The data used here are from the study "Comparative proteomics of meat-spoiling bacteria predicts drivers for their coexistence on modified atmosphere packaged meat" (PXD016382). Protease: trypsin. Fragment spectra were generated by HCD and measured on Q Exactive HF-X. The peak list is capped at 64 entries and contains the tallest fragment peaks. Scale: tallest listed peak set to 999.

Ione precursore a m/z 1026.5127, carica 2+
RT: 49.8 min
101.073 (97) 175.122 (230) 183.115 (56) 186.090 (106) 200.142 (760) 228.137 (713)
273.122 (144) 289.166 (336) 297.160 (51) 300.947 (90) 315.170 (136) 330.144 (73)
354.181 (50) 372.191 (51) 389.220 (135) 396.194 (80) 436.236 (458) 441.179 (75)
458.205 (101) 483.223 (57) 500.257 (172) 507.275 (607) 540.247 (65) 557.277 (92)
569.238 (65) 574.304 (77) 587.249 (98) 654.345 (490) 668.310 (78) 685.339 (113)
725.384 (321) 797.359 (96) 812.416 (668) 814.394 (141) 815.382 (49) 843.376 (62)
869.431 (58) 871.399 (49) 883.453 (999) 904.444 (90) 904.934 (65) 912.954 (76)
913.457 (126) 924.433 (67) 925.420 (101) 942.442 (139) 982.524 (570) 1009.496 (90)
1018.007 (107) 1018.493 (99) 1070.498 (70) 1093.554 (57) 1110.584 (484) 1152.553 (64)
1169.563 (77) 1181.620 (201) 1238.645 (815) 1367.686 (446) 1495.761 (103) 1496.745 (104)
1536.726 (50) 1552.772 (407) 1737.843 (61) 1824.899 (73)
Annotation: y1 at 175.122, y2 at 289.166, y3 at 436.236, y4 at 507.275, y5 at 654.345, y6 at 725.384, y7 at 812.416, y8 at 883.453, y9 at 982.524, y10 at 1110.584, y11 at 1181.620, y12 at 1238.645, y13 at 1367.686, y14 at 1495.761, y15 at 1552.772, y17 at 1737.843, y17^2+ at 869.431, y18 at 1824.899, y18^2+ at 912.954, b2 at 228.137, b3 at 315.170, b4 at 372.191, b5 at 500.257, b6 at 557.277, b7 at 685.339, b9 at 871.399, b10 at 942.442, b11 at 1070.498, b12 at 1169.563, y10-NH3 at 1093.554, b3-H2O at 297.160, b4-H2O at 354.181, b5-NH3 at 483.223, b6-NH3 at 540.247, b7-NH3 at 668.310, b8-NH3 at 797.359, b10-H2O at 924.433, b10-NH3 at 925.420, b12-NH3 at 1152.553, a2 at 200.142, parent-NH3^2+ at 1018.007, int. GQ at 186.090, int. SGQ at 273.122, int. SGQG at 330.144, imm. Q at 101.073, y18^2+ iso1 at 913.457
Interpretation: NISGQGQEGAQVASAFAFNR - 99%
Intensity explained: 88% | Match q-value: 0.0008 | Observed mass: 2051.011 Da | Specificity: one end was not made by the enzyme | Order taken from the database: N1-I2